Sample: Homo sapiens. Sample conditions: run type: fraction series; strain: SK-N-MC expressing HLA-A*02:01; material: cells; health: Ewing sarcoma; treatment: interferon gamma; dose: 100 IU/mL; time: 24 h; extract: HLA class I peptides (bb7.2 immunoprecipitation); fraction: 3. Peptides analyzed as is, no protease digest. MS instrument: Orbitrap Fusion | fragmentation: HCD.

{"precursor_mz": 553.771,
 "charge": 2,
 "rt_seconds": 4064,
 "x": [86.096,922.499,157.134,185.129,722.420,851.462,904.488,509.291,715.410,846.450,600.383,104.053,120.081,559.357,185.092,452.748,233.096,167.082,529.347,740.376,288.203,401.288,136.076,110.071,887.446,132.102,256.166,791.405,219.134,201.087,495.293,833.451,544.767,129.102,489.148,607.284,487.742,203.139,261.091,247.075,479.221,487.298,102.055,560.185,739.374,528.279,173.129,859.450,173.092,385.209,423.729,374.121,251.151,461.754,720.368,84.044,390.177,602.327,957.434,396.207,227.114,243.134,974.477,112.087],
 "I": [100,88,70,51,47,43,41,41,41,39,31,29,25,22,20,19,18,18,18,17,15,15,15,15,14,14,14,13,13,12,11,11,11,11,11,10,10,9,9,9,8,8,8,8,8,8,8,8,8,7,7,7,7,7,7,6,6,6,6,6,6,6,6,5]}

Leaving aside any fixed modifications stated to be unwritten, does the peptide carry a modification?
No modifications to list.

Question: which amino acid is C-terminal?
L/I, that is, leucine or isoleucine.

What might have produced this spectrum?
EMMDAQLRL
P(correct): 99%

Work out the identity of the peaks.
132.102 = y1, 288.203 = y2, 401.288 = y3, 529.347 = y4, 600.383 = y5, 715.410 = y6, 846.450 = y7, 423.729 = y7++, 261.091 = b2, 374.121 = b3-H2O, 489.148 = b4-H2O, 560.185 = b5-H2O, 957.434 = b8-H2O, 479.221 = b8-H2O++, 102.055 = a1, 233.096 = a2, 544.767 = p-H2O++, 84.044 = imm. E-H2O, 86.096 = imm. L/I, 104.053 = imm. M, 112.087 = imm. R-NH3
Another precursor seems to contribute: ALAEYSRLLA [z=2] - 185.129 = b2, 203.139 = y2, 256.166 = b3, 385.209 = b4, 559.357 = y5, 722.420 = y6, 791.405 = b7, 851.462 = y7, 904.488 = b8, 922.499 = y8